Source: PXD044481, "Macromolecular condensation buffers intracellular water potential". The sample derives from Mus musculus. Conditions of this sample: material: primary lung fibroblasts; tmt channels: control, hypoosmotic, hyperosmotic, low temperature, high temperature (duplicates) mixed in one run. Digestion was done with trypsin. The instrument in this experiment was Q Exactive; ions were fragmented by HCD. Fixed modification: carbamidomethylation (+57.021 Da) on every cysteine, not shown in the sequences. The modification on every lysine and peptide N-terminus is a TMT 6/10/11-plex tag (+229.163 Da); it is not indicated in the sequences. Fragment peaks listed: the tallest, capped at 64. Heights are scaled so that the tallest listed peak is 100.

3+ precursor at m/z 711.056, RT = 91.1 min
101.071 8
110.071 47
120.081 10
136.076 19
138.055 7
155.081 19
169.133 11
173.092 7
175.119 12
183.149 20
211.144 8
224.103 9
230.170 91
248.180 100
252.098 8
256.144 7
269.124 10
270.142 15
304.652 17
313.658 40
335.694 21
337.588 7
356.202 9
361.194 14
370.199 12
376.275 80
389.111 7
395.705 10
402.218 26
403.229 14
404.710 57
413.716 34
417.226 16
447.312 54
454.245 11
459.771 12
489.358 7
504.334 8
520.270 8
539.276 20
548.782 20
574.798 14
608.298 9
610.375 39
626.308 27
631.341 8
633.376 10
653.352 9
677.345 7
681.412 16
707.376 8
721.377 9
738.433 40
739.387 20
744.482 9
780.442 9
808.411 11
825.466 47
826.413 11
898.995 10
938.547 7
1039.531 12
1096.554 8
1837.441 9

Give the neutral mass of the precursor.
The calculation (m/z − 1.00728) × 3 returns 2130.146 Da.

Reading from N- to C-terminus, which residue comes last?
Lysine, written K.

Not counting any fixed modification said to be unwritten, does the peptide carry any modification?
Nope.

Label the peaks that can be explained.
mz,ion
110.071,imm H
136.076,imm Y
155.081,int(GP)
183.149,int(PL-CO)
211.144,int(PL)
230.170,intact tag
269.124,int(NGP)
270.142,b3^2
304.652,b4-H2O^2
313.658,b4^2
361.194,b5-H2O^2
370.199,b5^2
376.275,y1
402.218,b2
404.710,b6-H2O^2
413.716,b6^2
447.312,y2
454.245,b7-H2O^2
520.270,b8^2
539.276,b3
548.782,b9^2
608.298,b4-H2O
610.375,y3
626.308,b4
681.412,y4
721.377,b5-H2O
738.433,y5
739.387,b5
808.411,b6-H2O
825.466,y6
938.547,y7
1039.531,b8
1096.554,b9

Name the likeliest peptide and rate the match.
{"GDHSISVNGPLSGAYAK": 0.99}

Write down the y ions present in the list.
y1, y2, y3, y4, y5, y6 and y7.

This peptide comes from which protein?
Inositol 1,4,5-trisphosphate-gated calcium channel ITPR2 (Itpr2, Q9Z329), residues 1706 to 1722.

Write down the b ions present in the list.
b2, b3, b4, b5, b6, b8 and b9.

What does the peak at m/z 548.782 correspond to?
m/z 548.782 corresponds to b9^2, i.e. the first 9 residues (GDHSISVNG), charge 2+.